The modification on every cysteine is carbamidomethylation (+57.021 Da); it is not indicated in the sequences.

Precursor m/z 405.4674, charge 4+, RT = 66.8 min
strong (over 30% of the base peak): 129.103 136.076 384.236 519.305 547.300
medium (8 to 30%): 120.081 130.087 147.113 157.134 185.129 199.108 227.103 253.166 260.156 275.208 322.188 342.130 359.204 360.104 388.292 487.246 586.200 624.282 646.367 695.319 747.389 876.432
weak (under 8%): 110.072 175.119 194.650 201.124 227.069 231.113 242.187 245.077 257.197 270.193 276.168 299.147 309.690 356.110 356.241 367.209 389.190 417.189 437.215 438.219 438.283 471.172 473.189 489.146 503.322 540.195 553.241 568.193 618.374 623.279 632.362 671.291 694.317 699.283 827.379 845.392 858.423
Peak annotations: 547.300 = b4, 519.305 = a4, 129.103 = y1-18, 384.236 = b3, 136.076 = Imm-Y, 586.200 = int PEDED, 199.108 = int PE-28, 876.432 = y7, 747.389 = y6, 147.113 = y1, 227.103 = int PE, 130.087 = y1-17, 342.130 = int PED, 275.208 = y2, 360.104 = int DED, 388.292 = y3, 253.166 = b2-17, 487.246 = y8^2+, 646.367 = b5, 270.193 = b2, 618.374 = a5, 242.187 = int LK, 245.077 = int ED, 356.241 = a3, 632.362 = y5, 471.172 = int PEDE, 858.423 = y7-18, 503.322 = y4, 489.146 = int EDED, 699.283 = int PEDEDL, 473.189 = int DEDL, 227.069 = int ED-18, 257.197 = y2-18, 367.209 = b3-17, 194.650 = y3^2+
Possible sequences:
#1 LRNYVPEDEDLKK (prob. 99%)
Modifications: none
Theoretical neutral mass: 1617.8362 Da
Error: +2.6 ppm
Matched intensity: 75%
Source protein: Coiled-coil domain-containing protein 12 (CCDC12, Q8WUD4)
Taxon: Homo sapiens
Precursor neutral mass: 1617.840 Da
Order taken from the database: L1-R2

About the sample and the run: Sampled organism(s): Homo sapiens. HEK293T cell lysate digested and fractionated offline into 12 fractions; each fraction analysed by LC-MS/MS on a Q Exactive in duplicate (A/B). The sample: strain: HEK293T; material: cells; method: Q Exactive, data-dependent MS/MS. The proteins had been digested by trypsin. For these spectra the fragmentation method was HCD.